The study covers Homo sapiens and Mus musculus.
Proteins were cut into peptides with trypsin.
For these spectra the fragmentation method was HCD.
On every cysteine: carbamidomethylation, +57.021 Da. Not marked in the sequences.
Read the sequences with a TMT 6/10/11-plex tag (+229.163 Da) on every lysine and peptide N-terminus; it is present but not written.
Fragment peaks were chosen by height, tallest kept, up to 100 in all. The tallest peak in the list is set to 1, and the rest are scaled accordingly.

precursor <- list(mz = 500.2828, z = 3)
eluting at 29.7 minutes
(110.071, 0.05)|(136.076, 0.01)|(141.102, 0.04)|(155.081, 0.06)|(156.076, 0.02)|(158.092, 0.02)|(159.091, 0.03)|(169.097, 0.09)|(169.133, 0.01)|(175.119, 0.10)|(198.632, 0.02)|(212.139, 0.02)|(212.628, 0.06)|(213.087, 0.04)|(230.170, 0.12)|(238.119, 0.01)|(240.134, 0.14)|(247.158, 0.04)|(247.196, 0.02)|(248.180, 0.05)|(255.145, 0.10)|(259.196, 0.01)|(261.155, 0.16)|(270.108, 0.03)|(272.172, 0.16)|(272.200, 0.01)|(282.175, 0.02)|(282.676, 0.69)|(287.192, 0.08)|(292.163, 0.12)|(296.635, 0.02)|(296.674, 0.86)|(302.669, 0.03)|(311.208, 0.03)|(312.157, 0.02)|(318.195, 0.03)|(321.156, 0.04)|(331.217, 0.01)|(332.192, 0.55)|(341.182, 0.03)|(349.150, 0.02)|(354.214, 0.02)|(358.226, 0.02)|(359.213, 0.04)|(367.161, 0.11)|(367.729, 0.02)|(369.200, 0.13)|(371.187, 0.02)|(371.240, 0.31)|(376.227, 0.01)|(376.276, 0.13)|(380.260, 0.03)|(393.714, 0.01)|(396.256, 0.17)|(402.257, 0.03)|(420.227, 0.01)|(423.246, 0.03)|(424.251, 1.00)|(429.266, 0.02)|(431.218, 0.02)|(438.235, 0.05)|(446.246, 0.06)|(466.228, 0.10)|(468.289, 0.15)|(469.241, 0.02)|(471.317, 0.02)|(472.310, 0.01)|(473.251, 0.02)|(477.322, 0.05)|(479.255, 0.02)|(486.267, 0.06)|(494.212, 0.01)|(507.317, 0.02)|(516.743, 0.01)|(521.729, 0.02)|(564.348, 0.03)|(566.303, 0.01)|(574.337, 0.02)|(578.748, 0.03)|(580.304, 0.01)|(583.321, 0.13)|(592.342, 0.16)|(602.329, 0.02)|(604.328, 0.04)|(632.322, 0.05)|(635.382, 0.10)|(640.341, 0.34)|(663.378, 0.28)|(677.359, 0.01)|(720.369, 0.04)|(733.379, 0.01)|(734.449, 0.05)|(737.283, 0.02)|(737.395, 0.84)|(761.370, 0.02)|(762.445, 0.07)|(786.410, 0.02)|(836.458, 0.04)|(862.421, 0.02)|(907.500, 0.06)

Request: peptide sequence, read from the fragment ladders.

The precursor ion (m/z 500.2828, charge 3+) has a neutral mass of 1497.827 Da.

Here is the y series, read from the C-terminus and starting from water plus a proton (19.018):
y1 175.119: +156.101 = R
y2 272.172: +97.053 = P
y3 371.240: +99.068 = V
y4 486.267: +115.027 = D
y5 583.321: +97.054 = P
y6 640.341: +57.020 = G
y7 737.395: +97.054 = P
y8 836.458: +99.063 = V
y9 907.500: +71.042 = A
Step from the last y ion to MH+: 591.33 = a gap, not read here

b-ion series, N-terminus onward, starting at 1.007 (a proton):
b1 287.192: +286.185 = G with the terminal +229.16
b2 424.251: +137.059 = H
b4 592.342: +168.091 = perhaps A + P (order unknown)
b5 663.378: +71.036 = A
b6 762.445: +99.067 = V

So far the sequence reads GH<gap 168.091>AVPGPDVPR, with masses in place of the unread parts.

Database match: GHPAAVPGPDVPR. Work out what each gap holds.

168.091: PA, 168.090 by calculation
Calculated mass 1497.826 Da; observed 1497.827 Da.

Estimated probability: 99%
Marked peaks: 110.071 immonium H | 141.102 internal PA-CO | 155.081 internal PG | 158.092 y1-NH3 | 169.097 internal PA | 175.119 y1 | 212.628 b2²⁺ | 213.087 internal PD | 230.170 whole tag | 240.134 internal PAA | 255.145 y2-NH3 | 259.196 a1 | 261.155 b3²⁺ | 270.108 internal GPD | 272.172 y2 | 287.192 b1 | 292.163 y5²⁺ | 296.674 b4²⁺ | 312.157 y6-NH3²⁺ | 332.192 b5²⁺ | 354.214 y3-NH3 | 367.161 internal PGPD | 369.200 y7²⁺ | 371.240 y3 | 396.256 a2 | 424.251 b2 | 466.228 internal PGPDV | 469.241 y4-NH3 | 486.267 y4 | 564.348 a4 | 583.321 y5 | 592.342 b4 | 635.382 a5 | 640.341 y6 | 663.378 b5 | 720.369 y7-NH3 | 734.449 a6 | 737.395 y7 | 762.445 b6 | 836.458 y8 | 907.500 y9